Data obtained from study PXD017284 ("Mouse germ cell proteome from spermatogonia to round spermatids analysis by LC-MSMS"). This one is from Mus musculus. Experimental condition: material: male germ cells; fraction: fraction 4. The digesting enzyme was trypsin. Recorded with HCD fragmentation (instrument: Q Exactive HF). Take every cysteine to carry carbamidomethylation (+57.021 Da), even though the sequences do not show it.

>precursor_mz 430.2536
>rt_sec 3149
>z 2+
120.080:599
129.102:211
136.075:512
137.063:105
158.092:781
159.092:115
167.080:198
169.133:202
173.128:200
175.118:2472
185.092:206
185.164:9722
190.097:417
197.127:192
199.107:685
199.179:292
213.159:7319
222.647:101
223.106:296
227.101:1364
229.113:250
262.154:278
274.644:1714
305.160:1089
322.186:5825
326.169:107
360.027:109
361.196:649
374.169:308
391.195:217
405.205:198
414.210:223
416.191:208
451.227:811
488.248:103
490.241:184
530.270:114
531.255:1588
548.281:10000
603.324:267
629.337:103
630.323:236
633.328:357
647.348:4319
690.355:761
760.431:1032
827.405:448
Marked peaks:
175.118 y1
322.186 y2
451.227 y3
548.281 y4
274.644 y4++
647.348 y5
760.431 y6
213.159 b2
158.092 y1-NH3
305.160 y2-NH3
530.270 y4-H2O
531.255 y4-NH3
629.337 y5-H2O
630.323 y5-NH3
185.164 a2
169.133 int. VP-CO
197.127 int. VP
199.107 int. PE-CO
227.101 int. PE
326.169 int. VPE
374.169 int. PEF
120.080 imm F
Assignment: VLVPEFR (99%)
Formula: C41H66N10O10 | Precursor mass error: -4.3 ppm | Intensity explained: 88% | Bonds covered: 6 of 6 | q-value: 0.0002 | Neutral mass: 858.493 Da | Order not shown by the fragments: none